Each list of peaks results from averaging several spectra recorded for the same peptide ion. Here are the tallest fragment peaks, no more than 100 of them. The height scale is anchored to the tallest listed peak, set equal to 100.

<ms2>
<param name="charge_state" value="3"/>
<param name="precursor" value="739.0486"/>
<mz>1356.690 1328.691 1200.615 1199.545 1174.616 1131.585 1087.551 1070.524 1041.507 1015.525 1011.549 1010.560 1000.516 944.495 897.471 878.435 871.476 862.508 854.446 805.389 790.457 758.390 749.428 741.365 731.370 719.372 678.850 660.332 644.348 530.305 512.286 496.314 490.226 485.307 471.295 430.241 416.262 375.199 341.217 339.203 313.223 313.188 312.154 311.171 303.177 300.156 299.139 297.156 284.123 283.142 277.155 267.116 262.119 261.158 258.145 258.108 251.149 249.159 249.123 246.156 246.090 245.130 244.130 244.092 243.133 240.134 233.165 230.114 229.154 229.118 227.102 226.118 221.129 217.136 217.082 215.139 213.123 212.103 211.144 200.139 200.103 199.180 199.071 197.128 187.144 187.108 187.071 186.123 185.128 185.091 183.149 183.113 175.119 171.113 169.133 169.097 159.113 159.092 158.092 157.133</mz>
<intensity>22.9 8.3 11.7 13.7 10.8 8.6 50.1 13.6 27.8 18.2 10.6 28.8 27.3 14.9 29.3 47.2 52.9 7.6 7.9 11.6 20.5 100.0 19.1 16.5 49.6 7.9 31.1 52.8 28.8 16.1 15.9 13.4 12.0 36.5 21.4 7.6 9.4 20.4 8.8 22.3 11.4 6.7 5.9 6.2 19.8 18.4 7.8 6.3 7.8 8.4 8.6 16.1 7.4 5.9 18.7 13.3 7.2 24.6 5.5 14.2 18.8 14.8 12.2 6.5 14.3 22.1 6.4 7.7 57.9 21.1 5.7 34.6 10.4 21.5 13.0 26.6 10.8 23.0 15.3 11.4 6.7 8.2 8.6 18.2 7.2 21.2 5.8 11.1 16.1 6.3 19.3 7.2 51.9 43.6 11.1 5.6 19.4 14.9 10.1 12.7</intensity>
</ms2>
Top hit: GISVAQTTEGALSEINNNLQR
Confidence: 0.99
PTMs: none; Elemental formula: C91H155N29O35; Bonds covered: 11 of 20
Assignments: 871.476 y7 | 175.119 y1 | 1087.551 y9 | 171.113 b2 | 644.348 y5 | 1000.516 y8 | 339.203 b4-H2O | 240.134 b3-H2O | 303.177 y2 | 258.145 b3 | 530.305 y4 | 512.286 y4-H2O | 1070.524 y9-NH3 | 258.108 internal EGA | 158.092 y1-NH3 | 416.262 y3 | 1328.691 y12 | 854.446 y7-NH3

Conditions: The sample was obtained from Escherichia coli. Fragmentation was done with HCD.